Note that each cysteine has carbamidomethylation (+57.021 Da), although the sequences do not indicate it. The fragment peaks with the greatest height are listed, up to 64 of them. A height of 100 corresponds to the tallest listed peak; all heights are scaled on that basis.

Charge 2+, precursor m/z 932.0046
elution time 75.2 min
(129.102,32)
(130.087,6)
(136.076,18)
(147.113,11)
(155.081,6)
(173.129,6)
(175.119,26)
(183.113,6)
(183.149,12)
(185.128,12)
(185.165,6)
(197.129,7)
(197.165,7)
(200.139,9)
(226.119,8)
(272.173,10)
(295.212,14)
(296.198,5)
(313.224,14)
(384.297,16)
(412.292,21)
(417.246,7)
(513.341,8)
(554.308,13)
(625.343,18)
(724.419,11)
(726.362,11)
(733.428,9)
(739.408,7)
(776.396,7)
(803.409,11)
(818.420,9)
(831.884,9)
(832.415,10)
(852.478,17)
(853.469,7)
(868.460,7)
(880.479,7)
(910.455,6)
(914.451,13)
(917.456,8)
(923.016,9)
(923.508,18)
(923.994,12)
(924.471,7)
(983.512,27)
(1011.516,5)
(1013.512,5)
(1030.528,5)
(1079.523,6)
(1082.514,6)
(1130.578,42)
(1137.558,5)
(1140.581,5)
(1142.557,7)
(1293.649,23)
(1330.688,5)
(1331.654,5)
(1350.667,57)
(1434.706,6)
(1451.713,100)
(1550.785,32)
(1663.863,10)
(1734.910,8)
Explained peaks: 175.119 is y1; 417.246 is y3; 554.308 is y4; 625.343 is y5; 724.419 is y6; 852.478 is y7; 983.512 is y8; 1130.578 is y9; 1293.649 is y10; 1350.667 is y11; 1451.713 is y12; 726.362 is y12++; 1550.785 is y13; 1663.863 is y14; 1734.910 is y15; 200.139 is b2; 313.224 is b3; 412.292 is b4; 513.341 is b5; 733.428 is b7; 1434.706 is y12-NH3; 183.113 is b2-NH3; 295.212 is b3-H2O; 296.198 is b3-NH3; 384.297 is a4; 185.128 is AL internal; 136.076 is Imm-Y
Peptide: KALVTGYFMQVAHLER
Posterior probability: 99%
Modified residues: none; Bonds covered: 14 of 15; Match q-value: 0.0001; Order not fixed by the main ion series: L14-E15

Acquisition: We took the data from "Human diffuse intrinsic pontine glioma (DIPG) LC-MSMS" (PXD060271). The sample originates from Homo sapiens. Experimental condition: material: cells; extract: anti-Flag immunoprecipitation. For digestion, trypsin was used. Tandem mass spectra were obtained on Q Exactive HF by means of HCD fragmentation.